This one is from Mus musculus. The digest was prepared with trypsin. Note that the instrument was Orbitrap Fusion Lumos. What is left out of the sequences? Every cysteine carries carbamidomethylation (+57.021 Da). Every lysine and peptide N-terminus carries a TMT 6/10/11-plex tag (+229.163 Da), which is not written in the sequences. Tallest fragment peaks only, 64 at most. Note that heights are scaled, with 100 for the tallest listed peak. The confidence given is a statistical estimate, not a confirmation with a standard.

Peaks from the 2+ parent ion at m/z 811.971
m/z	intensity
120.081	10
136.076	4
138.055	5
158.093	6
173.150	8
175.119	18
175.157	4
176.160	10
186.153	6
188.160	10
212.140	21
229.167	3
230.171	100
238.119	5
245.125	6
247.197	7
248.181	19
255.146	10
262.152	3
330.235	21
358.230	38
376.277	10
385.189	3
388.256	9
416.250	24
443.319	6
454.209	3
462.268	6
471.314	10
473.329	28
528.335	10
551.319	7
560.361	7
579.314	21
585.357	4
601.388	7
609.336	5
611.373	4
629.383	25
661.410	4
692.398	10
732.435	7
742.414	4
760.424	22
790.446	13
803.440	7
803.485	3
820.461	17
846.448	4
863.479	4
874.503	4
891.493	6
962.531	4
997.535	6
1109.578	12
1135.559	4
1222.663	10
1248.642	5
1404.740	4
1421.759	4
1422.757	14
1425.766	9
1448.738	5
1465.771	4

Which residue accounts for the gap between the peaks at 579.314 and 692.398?
A gap of 113.084 fits leucine or isoleucine (L/I), residue mass 113.084.

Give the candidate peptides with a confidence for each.
WYIQAATSPK
Confidence in the match: high
Runners-up: none found

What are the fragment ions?
376.277 [y(1)], 473.329 [y(2)], 560.361 [y(3)], 661.410 [y(4)], 803.485 [y(6)], 416.250 [b(1)], 579.314 [b(2)], 692.398 [b(3)], 820.461 [b(4)], 891.493 [b(5)], 962.531 [b(6)], 388.256 [a(1)], 551.319 [a(2)], 136.076 [Imm-Y], 230.171 [tag ion]